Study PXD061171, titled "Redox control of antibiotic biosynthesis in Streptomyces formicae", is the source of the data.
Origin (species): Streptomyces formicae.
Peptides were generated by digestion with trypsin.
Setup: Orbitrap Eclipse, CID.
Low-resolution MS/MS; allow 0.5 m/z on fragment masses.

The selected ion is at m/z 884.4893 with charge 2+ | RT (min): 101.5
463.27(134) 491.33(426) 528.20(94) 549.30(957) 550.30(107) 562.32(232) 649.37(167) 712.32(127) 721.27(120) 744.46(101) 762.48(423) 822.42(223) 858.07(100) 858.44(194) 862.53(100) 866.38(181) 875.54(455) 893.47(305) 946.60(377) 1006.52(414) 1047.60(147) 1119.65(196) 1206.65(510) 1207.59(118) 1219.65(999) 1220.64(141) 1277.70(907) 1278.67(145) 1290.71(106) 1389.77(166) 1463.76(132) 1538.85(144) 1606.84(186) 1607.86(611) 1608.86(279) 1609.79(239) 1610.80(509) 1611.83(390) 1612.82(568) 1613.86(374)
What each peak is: 463.27 = a1, 491.33 = b1, 549.30 = y5, 550.30 = y5 M+1, 562.32 = b2, 649.37 = b3, 721.27 = y7, 744.46 = b4-H2O, 762.48 = b4, 822.42 = y8, 893.47 = y9, 946.60 = b6, 1006.52 = y10, 1047.60 = b7, 1119.65 = y11, 1206.65 = y12, 1207.59 = y12 M+1, 1219.65 = b9, 1220.64 = b9 M+1, 1277.70 = y13, 1278.67 = y13 M+1, 1290.71 = b10, 1389.77 = b11
Proposed peptides: {"[+304.2071]-WASLLATGDAVFGR": "99%"}
Elemental formula: C75[13C]7H127N19[15N]2O22; Explained intensity: 61%; Bond coverage: 10 of 13; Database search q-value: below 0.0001